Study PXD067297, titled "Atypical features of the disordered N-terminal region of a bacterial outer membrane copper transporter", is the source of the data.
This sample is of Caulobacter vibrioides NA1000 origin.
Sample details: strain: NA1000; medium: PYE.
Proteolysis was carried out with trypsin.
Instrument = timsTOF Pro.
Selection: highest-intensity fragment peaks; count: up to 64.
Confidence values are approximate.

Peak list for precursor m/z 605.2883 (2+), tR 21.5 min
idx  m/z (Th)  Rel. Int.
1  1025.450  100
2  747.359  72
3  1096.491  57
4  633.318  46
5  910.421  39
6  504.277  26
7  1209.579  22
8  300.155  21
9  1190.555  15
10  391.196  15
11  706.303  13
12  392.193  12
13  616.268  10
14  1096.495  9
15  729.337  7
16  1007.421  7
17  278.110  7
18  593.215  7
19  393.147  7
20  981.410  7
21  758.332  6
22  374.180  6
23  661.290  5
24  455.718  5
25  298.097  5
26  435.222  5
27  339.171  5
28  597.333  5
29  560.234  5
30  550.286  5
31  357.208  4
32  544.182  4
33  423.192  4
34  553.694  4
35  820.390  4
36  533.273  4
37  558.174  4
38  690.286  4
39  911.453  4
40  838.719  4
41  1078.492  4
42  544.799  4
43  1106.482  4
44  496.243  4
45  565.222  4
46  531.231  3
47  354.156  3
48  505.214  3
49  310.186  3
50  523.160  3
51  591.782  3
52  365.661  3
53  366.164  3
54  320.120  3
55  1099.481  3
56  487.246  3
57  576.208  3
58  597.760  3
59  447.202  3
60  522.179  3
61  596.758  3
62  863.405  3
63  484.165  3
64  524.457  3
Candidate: IADYNEISER, probability 99%
Modified residues: none; Chemical formula: C51H80N14O20; Backbone bonds with an ion: 7 of 9; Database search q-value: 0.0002; Taxon: Caulobacter vibrioides; Precursor neutral mass: 1208.562 Da; Cleavage: one end was not made by the enzyme
Matched peaks:
| m/z | ion |
|---|---|
| 300.155 | b3 |
| 374.180 | y6++ |
| 391.196 | y3 |
| 447.202 | y7-NH3++ |
| 455.718 | y7++ |
| 487.246 | y4-NH3 |
| 504.277 | y4 |
| 522.179 | internal DYNE |
| 560.234 | b5-NH3 |
| 633.318 | y5 |
| 706.303 | b6 |
| 747.359 | y6 |
| 910.421 | y7 |
| 1025.450 | y8 |
| 1078.492 | y9-H2O |
| 1096.491 | y9 |
| 1209.579 | precursor |